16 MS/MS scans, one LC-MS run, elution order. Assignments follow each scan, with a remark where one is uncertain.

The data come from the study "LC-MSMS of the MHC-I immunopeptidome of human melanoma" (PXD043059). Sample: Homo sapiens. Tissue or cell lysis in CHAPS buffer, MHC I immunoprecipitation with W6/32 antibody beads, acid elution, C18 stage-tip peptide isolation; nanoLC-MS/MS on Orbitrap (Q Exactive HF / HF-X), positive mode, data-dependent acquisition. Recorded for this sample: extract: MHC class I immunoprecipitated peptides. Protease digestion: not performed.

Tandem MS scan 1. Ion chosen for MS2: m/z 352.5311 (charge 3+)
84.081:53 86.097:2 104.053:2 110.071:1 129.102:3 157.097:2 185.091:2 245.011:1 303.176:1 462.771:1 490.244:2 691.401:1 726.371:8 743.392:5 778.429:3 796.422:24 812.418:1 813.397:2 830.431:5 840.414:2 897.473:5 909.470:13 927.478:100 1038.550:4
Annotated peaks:
* 490.24 = y_4
* 743.39 = y_6 +PR
* 830.43 = y_7 +S
* 927.48 = y_8 +P
* 157.10 = b_3²⁺ +KPS
* 726.37 = y_6-NH3
* 812.42 = y_7-H2O
* 813.40 = y_7-NH3
* 909.47 = y_8-H2O
* 185.09 = int. PS
* 691.40 = int. PSPRPR
* 84.08 = immonium K-NH3
* 104.05 = immonium M
Possible identities:
#1 KPSPRPRSM	95%
Mods: none
Molecular formula: C44H78N16O12S
Bond coverage: 4 of 8
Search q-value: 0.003
Taxon: Homo sapiens
Stretches of unproven order: P4-R5, P6-M9

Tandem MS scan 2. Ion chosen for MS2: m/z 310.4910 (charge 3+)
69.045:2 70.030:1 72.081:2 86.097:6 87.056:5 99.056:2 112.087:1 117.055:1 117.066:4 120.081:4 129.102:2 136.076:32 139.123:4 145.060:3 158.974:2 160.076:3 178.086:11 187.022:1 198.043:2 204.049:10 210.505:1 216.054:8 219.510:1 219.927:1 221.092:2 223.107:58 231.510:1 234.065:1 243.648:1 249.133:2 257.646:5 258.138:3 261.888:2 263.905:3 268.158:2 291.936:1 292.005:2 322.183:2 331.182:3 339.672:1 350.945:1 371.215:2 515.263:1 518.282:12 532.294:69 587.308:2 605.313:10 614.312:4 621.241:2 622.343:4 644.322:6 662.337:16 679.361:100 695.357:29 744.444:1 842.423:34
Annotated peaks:
* 322.18 = y_2 +RF
* 268.16 = y_4²⁺ +GR
* 622.34 = y_5 +S
* 679.36 = y_6 +G
* 842.42 = y_7 +Y
* 518.28 = y_4-NH3
* 605.31 = y_5-NH3
* 662.34 = y_6-NH3
* 331.18 = y_6-H2O²⁺
* 223.11 = a_2
* 117.07 = int. GS-CO
* 145.06 = int. GS
* 221.09 = int. YG
* 112.09 = immonium R-NH3
* 120.08 = immonium F
* 136.08 = immonium Y
Possible identities:
#1 SYGSGRRF	95%
Mods: none
Molecular formula: C40H60N14O12
Bond coverage: 5 of 7
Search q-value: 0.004
Stretches of unproven order: G5-R6, R7-F8

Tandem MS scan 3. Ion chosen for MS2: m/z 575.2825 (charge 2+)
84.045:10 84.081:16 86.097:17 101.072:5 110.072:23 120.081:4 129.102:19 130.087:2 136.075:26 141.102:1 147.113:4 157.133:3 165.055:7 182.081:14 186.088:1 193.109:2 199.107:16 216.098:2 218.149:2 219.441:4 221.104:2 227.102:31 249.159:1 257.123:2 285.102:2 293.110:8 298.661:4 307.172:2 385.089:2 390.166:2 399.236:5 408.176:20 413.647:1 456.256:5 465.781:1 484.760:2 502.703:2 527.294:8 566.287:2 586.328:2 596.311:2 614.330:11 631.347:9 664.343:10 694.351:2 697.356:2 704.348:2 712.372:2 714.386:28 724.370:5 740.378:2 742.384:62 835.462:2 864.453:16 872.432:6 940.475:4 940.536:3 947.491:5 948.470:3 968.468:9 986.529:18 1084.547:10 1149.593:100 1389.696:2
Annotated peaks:
* 182.08 = y_1 +Y
* 408.18 = y_3 +PE
* 399.24 = b_3 +RLE
* 527.29 = b_4 +Q
* 614.33 = b_5 +S
* 742.38 = b_6 +Q
* 968.47 = b_8 +PE
* 293.11 = y_2-H2O
* 390.17 = y_3-H2O
* 596.31 = b_5-H2O
* 298.66 = b_5-H2O²⁺
* 724.37 = b_6-H2O
* 586.33 = a_5
* 714.39 = a_6
* 84.05 = immonium E-H2O
* 86.10 = immonium L/I
* 101.07 = immonium Q
* 136.08 = immonium Y
Possible identities:
#1 RLEQSQPEY	90%
Mods: none
Molecular formula: C49H76N14O18
Bond coverage: 5 of 8
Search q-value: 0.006
Taxon: Homo sapiens
Stretches of unproven order: R1-E3, P7-E8

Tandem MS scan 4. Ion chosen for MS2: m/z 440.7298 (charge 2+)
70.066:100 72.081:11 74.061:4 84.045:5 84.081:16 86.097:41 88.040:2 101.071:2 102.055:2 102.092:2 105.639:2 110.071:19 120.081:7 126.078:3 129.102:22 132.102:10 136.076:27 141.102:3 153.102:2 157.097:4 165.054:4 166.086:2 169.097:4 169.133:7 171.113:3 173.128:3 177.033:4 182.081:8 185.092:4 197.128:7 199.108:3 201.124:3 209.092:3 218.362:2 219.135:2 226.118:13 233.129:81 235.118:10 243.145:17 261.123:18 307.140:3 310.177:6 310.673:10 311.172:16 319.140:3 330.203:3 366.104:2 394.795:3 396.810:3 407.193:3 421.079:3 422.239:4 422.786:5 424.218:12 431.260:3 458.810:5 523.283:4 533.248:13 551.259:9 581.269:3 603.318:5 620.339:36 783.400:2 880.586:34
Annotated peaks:
* 182.08 = y_1 +Y
* 310.18 = y_2 +K
* 424.22 = y_3 +N
* 523.28 = y_4 +V
* 620.34 = y_5 +P
* 310.67 = y_5²⁺
* 783.40 = y_6 +Y
* 261.12 = b_2 +PY
* 407.19 = y_3-NH3
* 603.32 = y_5-NH3
* 233.13 = a_2
* 169.13 = int. PV-CO
* 197.13 = int. PV
* 243.15 = int. NK
* 311.17 = int. PVN
* 70.07 = immonium P
* 72.08 = immonium V
* 84.08 = immonium K-NH3
* 136.08 = immonium Y
Possible identities:
#1 PYPVNKY	90%
Mods: none
Molecular formula: C43H61N9O11
Bond coverage: 6 of 6
Stretches of unproven order: none

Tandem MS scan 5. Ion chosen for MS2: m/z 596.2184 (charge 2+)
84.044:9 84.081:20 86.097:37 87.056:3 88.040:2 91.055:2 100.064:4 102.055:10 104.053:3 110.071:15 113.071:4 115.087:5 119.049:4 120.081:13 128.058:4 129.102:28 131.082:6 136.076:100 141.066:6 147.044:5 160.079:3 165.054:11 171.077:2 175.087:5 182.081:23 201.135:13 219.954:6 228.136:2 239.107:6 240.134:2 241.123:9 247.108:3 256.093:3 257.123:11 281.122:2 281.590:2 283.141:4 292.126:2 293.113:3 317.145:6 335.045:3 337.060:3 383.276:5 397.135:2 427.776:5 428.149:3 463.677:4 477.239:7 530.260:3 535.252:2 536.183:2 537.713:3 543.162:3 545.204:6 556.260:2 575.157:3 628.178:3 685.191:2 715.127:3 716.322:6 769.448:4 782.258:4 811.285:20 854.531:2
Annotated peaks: none made
Possible identities: unidentified

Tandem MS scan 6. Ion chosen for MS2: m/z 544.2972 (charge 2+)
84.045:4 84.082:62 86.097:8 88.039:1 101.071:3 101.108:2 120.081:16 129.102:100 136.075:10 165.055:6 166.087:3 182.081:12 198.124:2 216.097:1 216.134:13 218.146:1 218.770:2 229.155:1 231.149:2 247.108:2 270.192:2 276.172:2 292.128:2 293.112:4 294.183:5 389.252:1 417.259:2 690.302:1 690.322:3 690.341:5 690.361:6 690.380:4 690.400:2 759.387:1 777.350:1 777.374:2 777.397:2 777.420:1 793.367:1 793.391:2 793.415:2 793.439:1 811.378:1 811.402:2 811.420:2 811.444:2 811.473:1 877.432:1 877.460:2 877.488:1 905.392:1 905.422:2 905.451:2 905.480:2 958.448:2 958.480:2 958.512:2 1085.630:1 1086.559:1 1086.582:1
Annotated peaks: none made
Possible identities: unassigned

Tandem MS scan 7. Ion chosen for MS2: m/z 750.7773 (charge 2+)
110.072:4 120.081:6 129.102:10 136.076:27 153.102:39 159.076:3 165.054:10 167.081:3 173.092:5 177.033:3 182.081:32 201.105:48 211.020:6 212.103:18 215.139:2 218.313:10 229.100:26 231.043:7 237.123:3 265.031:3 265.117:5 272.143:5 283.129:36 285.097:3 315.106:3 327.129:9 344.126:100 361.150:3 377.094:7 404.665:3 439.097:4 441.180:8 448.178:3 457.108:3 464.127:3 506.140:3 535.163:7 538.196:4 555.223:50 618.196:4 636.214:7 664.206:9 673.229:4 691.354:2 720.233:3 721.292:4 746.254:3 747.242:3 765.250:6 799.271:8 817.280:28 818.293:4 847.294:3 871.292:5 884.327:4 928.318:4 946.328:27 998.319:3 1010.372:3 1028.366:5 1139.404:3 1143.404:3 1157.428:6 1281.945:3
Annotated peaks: none made
Possible identities: no peptide assigned

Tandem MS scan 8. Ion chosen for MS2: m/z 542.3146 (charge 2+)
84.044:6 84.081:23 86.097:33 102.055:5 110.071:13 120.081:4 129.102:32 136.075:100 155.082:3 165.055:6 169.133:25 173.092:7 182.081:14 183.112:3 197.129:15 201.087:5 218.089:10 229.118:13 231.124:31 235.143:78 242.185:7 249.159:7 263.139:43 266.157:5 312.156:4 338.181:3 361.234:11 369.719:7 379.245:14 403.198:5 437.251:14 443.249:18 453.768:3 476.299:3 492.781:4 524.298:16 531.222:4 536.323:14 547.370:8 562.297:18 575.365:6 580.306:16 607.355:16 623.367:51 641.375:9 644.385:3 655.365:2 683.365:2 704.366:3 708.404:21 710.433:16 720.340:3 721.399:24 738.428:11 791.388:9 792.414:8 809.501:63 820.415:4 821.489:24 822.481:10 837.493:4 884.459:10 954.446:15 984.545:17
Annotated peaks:
* 263.14 = y_2 +ML
* 242.19 = b_2 +KI
* 379.25 = b_3 +H
* 708.40 = b_6 +LSE
* 821.49 = b_7 +L
* 361.23 = b_3-H2O
* 84.04 = immonium E-H2O
* 84.08 = immonium K-NH3
* 86.10 = immonium L/I
* 102.06 = immonium E
* 110.07 = immonium H
Possible identities:
#1 KIHLSELML	50%
#2 KIHISELML	10%
#3 none of these	40%
Leucine and isoleucine cannot be told apart here.

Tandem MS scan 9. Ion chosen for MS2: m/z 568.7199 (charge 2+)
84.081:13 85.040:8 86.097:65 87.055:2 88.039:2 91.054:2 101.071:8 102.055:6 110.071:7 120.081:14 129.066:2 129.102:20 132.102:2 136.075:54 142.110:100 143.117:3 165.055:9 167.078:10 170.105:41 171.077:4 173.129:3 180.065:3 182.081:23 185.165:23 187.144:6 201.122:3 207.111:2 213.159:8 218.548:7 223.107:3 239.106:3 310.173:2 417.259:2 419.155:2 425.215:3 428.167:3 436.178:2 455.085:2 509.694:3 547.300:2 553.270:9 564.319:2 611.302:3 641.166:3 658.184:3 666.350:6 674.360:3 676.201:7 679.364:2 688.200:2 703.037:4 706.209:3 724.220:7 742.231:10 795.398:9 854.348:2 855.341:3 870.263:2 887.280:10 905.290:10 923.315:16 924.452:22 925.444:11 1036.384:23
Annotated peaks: none made
Possible identities: unidentified

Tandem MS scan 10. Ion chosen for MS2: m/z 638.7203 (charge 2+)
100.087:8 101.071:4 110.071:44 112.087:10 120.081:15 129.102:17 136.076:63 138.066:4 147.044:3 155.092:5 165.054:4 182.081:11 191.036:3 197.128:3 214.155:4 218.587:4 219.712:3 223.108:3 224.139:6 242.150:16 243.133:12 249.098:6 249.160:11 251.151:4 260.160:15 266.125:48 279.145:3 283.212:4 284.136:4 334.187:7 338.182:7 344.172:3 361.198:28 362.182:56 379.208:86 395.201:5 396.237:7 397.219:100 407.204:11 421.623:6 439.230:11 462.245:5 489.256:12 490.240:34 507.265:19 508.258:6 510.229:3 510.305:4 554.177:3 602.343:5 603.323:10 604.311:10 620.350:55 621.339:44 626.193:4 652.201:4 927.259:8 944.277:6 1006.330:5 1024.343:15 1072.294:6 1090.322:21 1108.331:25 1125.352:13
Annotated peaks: none made
Possible identities: unidentified

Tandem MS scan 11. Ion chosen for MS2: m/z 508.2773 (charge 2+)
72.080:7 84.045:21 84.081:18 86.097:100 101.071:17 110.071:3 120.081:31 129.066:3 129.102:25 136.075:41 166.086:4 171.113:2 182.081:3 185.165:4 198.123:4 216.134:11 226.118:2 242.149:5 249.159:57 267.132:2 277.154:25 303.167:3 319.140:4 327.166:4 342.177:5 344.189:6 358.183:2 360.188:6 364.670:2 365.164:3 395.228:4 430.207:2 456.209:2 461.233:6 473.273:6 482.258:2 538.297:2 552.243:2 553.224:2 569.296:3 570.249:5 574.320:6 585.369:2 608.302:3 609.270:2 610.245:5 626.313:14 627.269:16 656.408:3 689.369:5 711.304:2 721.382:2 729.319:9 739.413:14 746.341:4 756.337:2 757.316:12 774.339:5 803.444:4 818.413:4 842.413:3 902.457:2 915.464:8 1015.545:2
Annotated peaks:
* 166.09 = y_1 +F
* 267.13 = y_2 +T
* 395.23 = y_3 +K
* 482.26 = y_4 +S
* 569.30 = y_5 +S
* 626.31 = y_6 +G
* 739.41 = y_7 +I
* 902.46 = y_8 +Y
* 277.15 = b_2 +LY
* 608.30 = y_6-H2O
* 721.38 = y_7-H2O
* 249.16 = a_2
* 1015.55 = p
* 171.11 = int. IG
* 198.12 = int. SK-H2O
* 216.13 = int. SK
* 303.17 = int. SSK
* 360.19 = int. GSSK
* 84.08 = immonium K-NH3
* 86.10 = immonium L/I
* 120.08 = immonium F
* 136.08 = immonium Y
Possible identities:
#1 LYIGSSKTF	99%
Mods: none
Molecular formula: C48H74N10O14
Bond coverage: 8 of 8
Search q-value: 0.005
Taxon: Homo sapiens
Stretches of unproven order: none

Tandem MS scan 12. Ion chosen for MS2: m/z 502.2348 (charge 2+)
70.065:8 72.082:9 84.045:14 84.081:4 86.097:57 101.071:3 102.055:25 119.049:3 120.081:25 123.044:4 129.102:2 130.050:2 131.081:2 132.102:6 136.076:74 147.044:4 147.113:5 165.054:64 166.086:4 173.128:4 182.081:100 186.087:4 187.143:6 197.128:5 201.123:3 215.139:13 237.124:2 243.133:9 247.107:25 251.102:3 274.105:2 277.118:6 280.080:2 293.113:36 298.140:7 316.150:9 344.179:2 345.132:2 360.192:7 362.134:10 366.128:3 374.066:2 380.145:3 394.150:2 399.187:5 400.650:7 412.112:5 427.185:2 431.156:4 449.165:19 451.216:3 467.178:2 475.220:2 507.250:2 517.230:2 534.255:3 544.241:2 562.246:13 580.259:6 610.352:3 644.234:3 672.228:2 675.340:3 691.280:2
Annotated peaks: none made
Possible identities: no confident match

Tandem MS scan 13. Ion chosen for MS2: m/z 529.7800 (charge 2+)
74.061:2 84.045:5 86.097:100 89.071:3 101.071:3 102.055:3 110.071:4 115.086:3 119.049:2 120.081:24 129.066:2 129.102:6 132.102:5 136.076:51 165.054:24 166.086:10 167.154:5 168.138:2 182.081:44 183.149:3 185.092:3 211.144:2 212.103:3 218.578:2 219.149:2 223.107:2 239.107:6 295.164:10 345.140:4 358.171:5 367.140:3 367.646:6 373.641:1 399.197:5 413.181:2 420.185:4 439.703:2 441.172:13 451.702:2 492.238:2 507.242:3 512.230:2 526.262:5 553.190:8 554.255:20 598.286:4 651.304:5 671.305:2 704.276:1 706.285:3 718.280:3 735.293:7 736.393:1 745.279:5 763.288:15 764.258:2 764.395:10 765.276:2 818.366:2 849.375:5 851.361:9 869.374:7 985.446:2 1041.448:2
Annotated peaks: none made
Possible identities: no confident match

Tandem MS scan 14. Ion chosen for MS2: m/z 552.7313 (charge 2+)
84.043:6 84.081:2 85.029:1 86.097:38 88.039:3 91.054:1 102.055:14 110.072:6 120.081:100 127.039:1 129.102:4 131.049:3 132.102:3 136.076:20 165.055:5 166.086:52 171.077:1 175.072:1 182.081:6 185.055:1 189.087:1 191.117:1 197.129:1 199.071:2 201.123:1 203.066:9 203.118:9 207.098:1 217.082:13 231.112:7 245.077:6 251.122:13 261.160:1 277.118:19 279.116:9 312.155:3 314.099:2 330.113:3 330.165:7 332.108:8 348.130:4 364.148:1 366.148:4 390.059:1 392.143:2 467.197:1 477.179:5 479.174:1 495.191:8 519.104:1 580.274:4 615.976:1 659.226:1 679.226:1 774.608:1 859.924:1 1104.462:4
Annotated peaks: none made
Possible identities: no confident match

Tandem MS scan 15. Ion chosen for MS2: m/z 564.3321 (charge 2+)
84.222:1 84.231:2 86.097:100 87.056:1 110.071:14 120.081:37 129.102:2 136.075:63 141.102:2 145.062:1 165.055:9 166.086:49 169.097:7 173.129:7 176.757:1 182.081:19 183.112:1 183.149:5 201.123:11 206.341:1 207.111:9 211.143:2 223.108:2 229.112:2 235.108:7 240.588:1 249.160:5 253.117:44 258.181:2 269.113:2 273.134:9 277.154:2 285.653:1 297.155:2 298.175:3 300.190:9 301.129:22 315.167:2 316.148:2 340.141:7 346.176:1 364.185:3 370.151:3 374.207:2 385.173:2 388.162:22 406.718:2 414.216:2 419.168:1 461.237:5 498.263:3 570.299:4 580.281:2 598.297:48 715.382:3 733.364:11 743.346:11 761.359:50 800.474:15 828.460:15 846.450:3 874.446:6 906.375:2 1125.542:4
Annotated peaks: none made
Possible identities: none found

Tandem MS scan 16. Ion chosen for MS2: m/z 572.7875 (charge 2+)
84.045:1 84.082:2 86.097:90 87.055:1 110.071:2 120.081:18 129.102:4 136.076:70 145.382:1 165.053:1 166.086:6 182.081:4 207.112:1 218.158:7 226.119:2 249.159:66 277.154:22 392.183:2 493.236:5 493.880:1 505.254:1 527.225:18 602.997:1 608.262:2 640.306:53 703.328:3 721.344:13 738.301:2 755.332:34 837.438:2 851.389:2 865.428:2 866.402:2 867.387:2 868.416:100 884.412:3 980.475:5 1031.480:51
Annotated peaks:
* 166.09 = y_1 +F
* 868.42 = y_7
* 1031.48 = y_8 +Y
* 277.15 = b_2 +LY
* 392.18 = b_3 +D
* 493.24 = b_4 +T
* 640.31 = b_5 +F
* 865.43 = b_7 +PK
* 851.39 = y_7-NH3
* 249.16 = a_2
* 84.08 = immonium K-NH3
* 86.10 = immonium L/I
* 87.06 = immonium N
* 120.08 = immonium F
* 136.08 = immonium Y
Possible identities:
#1 LYDTFPKNF	95%
Mods: none
Molecular formula: C56H77N11O15
Bond coverage: 7 of 8
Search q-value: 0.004
Taxon: Homo sapiens
Stretches of unproven order: P6-K7